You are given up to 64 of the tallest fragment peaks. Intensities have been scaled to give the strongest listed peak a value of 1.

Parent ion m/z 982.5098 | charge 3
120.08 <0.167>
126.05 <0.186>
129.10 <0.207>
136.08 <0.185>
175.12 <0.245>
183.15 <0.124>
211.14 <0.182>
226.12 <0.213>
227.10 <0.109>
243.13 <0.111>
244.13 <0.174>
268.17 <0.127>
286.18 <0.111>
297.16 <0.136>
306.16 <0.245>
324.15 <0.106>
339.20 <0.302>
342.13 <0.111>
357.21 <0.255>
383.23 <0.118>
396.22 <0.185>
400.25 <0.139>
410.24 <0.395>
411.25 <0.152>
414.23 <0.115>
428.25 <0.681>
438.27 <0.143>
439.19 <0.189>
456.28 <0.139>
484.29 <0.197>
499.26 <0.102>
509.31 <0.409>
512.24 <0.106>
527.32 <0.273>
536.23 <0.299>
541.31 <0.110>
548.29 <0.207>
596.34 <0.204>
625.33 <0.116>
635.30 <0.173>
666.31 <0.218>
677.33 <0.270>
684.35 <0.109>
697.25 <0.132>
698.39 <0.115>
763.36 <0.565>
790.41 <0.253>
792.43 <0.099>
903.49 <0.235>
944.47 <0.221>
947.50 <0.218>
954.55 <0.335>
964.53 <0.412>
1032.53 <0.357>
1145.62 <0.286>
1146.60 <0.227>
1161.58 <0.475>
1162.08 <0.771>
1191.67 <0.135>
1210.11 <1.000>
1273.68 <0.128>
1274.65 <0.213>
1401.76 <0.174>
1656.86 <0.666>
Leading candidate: AATLAVPPPEDVQPSAQQLELLELEMR
Reliability: 99%
Elemental formula: C129H213N33O43S
Explained intensity: 64%
Bond coverage: 16 of 26
Protein match: Caspase activity and apoptosis inhibitor 1 (CAAP1, Q9H8G2)
Location: 318-344
Organism: Homo sapiens
Observed mass: 2944.508 Da
Order taken from the database: A1-T3, P8-Q13, P14-A16, L24-E25
Marked peaks:
120.08 <0.167> ?
126.05 <0.186> ?
129.10 <0.207> ?
136.08 <0.185> ?
175.12 <0.245> y1
183.15 <0.124> ?
211.14 <0.182> ?
226.12 <0.213> b3-H2O
227.10 <0.109> int. PE
243.13 <0.111> int. LE
244.13 <0.174> b3
268.17 <0.127> int. AVP
286.18 <0.111> int. ATL
297.16 <0.136> ?
306.16 <0.245> y2
324.15 <0.106> int. PPE
339.20 <0.302> b4-H2O
342.13 <0.111> ?
357.21 <0.255> b4
383.23 <0.118> ?
396.22 <0.185> ?
400.25 <0.139> a5
410.24 <0.395> b5-H2O
411.25 <0.152> ?
414.23 <0.115> ?
428.25 <0.681> b5
438.27 <0.143> ?
439.19 <0.189> int. PPED
456.28 <0.139> ?
484.29 <0.197> ?
499.26 <0.102> ?
509.31 <0.409> b6-H2O
512.24 <0.106> int. PSAQQ
527.32 <0.273> b6
536.23 <0.299> int. PPPED
541.31 <0.110> ?
548.29 <0.207> y4
596.34 <0.204> ?
625.33 <0.116> int. PSAQQL
635.30 <0.173> int. PPPEDV
666.31 <0.218> int. PPEDVQ
677.33 <0.270> y5
684.35 <0.109> ?
697.25 <0.132> ?
698.39 <0.115> ?
763.36 <0.565> ?
790.41 <0.253> y6
792.43 <0.099> ?
903.49 <0.235> y7
944.47 <0.221> ?
947.50 <0.218> ?
954.55 <0.335> ?
964.53 <0.412> ?
1032.53 <0.357> y8
1145.62 <0.286> y9
1146.60 <0.227> ?
1161.58 <0.475> y20++
1162.08 <0.771> y20++ M+1
1191.67 <0.135> ?
1210.11 <1.000> y21++
1273.68 <0.128> y10
1274.65 <0.213> ?
1401.76 <0.174> y11
1656.86 <0.666> y14

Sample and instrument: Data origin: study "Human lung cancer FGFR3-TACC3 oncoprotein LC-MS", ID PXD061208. The sample material stems from Homo sapiens. Proteolysis was carried out with trypsin. The instrument was Orbitrap Exploris 480, and the fragmentation method was HCD.